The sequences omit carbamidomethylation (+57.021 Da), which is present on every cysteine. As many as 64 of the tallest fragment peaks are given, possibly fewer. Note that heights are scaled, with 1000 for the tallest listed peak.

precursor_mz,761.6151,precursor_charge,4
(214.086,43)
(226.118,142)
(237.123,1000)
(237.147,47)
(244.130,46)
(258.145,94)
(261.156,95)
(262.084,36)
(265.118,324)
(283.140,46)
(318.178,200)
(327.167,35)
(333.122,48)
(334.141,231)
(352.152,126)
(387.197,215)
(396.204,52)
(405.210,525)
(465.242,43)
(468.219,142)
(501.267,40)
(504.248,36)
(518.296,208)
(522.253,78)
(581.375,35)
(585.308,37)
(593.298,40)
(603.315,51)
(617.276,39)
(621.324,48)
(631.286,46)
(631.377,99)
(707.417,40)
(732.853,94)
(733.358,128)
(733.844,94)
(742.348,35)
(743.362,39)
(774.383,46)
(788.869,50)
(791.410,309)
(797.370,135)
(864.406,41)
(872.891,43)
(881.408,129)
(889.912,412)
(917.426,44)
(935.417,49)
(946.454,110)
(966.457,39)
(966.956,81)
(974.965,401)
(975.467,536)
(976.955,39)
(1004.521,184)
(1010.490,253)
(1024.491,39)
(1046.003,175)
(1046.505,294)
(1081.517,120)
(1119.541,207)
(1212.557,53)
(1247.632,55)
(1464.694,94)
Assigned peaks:
- y(2)+ +NK, 261.156
- y(3)+ +G, 318.178
- y(4)+ +S, 405.210
- y(5)+ +L, 518.296
- y(6)+ +L, 631.377
- y(7)+ +C, 791.410
- y(7)++, 396.204
- y(10)+ +GGV, 1004.521
- y(11)+ +D, 1119.541
- y(12)+ +K, 1247.632
- y(14)+ +GC, 1464.694
- y(14)++, 732.853
- y(15)++ +E, 797.370
- y(17)++ +GQ, 889.912
- y(18)++ +L, 946.454
- y(19)++ +G, 974.965
- y(20)++ +A, 1010.490
- y(21)++ +A, 1046.003
- y(22)++ +A, 1081.517
- b(2)+ +TY, 265.118
- b(3)+ +S, 352.152
- b(4)+ +I, 465.242
- b(5)+ +G, 522.253
- b(6)+ +V, 621.324
- b(10)+, 1024.491
- y(2)-NH3+, 244.130
- y(4)-H2O+, 387.197
- y(5)-NH3+, 501.267
- y(7)-NH3+, 774.383
- y(15)-NH3++, 788.869
- y(17)-NH3++, 881.408
- y(19)-NH3++, 966.457
- b(3)-H2O+, 334.141
- b(5)-H2O+, 504.248
- b(6)-H2O+, 603.315
- b(9)-H2O+, 935.417
- a(2)+, 237.123
- internal SIG, 258.145
- internal CT, 262.084
- internal CTA, 333.122
- y(14)++ isotope, 733.358
- y(19)-NH3++ isotope, 966.956
- y(19)++ isotope, 975.467
- y(21)++ isotope, 1046.505
Top hit: TYSIGVCTAAAGLGQEGCKDGGVCLLSGNK 0.99
Chemical formula: C125H207N37O45S3; Monoisotopic mass: 3042.4209 Da; Mass error: +3.4 ppm; Bond coverage: 22 of 29; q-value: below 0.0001; Source protein: Cation-independent mannose-6-phosphate receptor (Igf2r, Q07113); Species: Mus musculus; Measured neutral mass: 3042.431 Da; Stretches of unproven order: T1-Y2, C7-T8, G14-Q15, G17-C18, G21-V23, N29-K30

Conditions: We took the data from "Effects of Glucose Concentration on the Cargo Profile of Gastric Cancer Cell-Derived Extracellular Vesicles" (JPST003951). The sample is from Mus musculus. Sample conditions: strain: GAN-KP gastric cancer cells; material: extracellular vesicles from conditioned medium. The sample was digested using trypsin. Acquisition instrument: Q Exactive.